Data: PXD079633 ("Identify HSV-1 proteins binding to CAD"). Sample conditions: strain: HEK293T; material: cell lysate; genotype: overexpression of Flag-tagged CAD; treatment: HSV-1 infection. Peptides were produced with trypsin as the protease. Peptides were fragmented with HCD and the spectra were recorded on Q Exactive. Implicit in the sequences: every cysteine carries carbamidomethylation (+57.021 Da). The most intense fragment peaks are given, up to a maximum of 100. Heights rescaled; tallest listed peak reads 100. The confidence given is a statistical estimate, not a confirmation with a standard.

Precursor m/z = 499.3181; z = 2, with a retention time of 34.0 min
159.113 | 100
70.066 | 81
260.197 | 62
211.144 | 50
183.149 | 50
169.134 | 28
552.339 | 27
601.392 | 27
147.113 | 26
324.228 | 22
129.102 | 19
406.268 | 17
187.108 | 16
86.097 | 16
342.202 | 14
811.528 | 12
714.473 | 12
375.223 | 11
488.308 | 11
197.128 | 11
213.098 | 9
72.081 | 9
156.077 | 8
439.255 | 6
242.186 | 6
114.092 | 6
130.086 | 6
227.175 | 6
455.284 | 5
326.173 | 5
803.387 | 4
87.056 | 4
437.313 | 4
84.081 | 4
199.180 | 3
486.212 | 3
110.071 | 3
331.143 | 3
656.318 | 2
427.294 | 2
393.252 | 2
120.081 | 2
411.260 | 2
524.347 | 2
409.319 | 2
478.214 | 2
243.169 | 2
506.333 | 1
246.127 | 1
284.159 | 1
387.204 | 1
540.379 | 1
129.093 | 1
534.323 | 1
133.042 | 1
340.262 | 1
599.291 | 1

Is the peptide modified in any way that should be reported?
Nope.

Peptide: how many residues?
9 residues long.

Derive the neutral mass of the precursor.
996.622 Da, i.e. (m/z − 1.00728) × 2.

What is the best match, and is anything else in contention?
SVPLIIDIK
Match confidence: 0.99

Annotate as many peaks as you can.
mz,ion
159.113,a2
70.066,immonium P
260.197,y2
211.144,int. PL
183.149,int. PL-28
169.134,int. VP-28
552.339,int. PLIID
601.392,y5
147.113,y1
324.228,int. PLI
129.102,y1-18
406.268,y7^2+
187.108,b2
86.097,immonium L/I
342.202,int. IID
811.528,y7
714.473,y6
375.223,y3
488.308,y4
197.128,int. VP
72.081,immonium V
242.186,y2-18
130.086,y1-17
227.175,int. LI
455.284,int. LIID
437.313,int. PLII
84.081,immonium K-17
199.180,int. LI-28
243.169,y2-17
284.159,b3